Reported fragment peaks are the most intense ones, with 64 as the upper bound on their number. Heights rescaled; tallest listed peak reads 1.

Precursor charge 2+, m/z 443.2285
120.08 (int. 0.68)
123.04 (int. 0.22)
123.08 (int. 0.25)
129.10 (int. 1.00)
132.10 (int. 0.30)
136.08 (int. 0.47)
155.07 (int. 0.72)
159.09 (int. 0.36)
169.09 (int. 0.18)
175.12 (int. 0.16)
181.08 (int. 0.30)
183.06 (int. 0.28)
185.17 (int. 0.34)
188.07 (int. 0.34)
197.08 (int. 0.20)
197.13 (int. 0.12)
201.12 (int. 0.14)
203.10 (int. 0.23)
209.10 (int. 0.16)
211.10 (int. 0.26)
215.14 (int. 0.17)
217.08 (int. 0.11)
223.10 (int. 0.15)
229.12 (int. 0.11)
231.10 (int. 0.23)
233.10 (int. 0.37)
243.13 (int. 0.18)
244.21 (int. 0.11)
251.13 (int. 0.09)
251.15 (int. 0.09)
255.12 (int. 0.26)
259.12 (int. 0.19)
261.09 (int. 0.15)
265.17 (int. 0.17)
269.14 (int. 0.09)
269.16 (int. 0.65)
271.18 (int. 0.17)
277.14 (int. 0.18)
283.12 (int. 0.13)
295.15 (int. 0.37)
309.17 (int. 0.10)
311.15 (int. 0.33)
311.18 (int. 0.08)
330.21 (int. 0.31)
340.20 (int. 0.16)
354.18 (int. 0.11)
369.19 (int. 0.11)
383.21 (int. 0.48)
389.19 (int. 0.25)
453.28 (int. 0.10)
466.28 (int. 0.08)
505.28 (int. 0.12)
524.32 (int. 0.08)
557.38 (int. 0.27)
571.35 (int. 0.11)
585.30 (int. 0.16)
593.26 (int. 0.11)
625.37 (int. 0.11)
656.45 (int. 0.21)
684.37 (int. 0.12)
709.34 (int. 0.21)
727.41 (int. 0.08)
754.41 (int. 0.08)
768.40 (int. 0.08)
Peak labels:
* 132.10 = y1+ +L
* 269.16 = y2+ +H
* 340.20 = y3+ +A
* 453.28 = y4+ +L
* 524.32 = y5+ +A
* 625.37 = y6+ +T
* 754.41 = y7+ +E
* 261.09 = b2+ +ME
* 251.15 = y2-H2O+
* 233.10 = a2+
Best match: METALAHL
How sure: very likely
Not ruled out: nothing close
Molecular formula: C38H64N10O12S
Theoretical neutral mass: 884.4426 Da
Share of listed intensity explained: 14%
Cleavages seen: 7 of 7
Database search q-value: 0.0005
Measured neutral mass: 884.442 Da
Stretches of unproven order: none

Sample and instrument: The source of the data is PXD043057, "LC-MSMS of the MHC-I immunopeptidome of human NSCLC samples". The sample was taken from Homo sapiens. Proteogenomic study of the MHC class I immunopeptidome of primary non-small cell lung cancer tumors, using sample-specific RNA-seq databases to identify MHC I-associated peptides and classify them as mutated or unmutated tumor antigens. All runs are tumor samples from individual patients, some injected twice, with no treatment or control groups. Conditions of this sample: material: lung tumor tissue; clinical group: non-small cell lung carcinoma; extract: MHC class I immunoprecipitation (W6/32), eluted peptides. Keep in mind that nobody digested this sample with a protease before measuring it. The data come from orbitrap.